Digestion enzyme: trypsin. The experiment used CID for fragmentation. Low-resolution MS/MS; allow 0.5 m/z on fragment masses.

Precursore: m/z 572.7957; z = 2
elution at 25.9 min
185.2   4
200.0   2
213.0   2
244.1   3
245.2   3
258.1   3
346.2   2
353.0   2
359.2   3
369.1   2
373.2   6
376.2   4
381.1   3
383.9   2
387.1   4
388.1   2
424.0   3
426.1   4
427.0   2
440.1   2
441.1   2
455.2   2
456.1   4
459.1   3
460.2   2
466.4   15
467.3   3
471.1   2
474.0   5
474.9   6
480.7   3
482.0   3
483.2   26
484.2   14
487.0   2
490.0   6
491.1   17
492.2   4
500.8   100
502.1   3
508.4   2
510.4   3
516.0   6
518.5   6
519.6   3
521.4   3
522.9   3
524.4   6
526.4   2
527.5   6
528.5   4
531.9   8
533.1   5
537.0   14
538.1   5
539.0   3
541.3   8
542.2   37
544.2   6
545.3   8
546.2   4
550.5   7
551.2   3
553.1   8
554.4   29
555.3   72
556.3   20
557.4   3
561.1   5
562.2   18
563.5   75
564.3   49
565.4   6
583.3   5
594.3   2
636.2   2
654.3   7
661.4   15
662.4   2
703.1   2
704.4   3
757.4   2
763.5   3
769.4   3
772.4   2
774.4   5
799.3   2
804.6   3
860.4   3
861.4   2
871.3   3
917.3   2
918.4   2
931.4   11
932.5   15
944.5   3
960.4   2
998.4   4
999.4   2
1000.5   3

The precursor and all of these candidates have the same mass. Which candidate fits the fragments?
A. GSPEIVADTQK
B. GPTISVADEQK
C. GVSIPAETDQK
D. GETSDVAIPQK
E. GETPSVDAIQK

A, that is, GSPEIVADTQK.

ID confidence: confident, 99%
Peak assignments:
258.1  y2-NH3+
376.2  y3+
491.1  y4+
492.2  y4+ 13C
500.8  y9++
555.3  a6+
562.2  y5+
563.5  precursor-H2O++
583.3  b6+
654.3  b7+
661.4  y6+
662.4  y6+ 13C
757.4  y7-NH3+
769.4  b8+
774.4  y7+
998.4  b10+
999.4  b10+ 13C
1000.5  y9+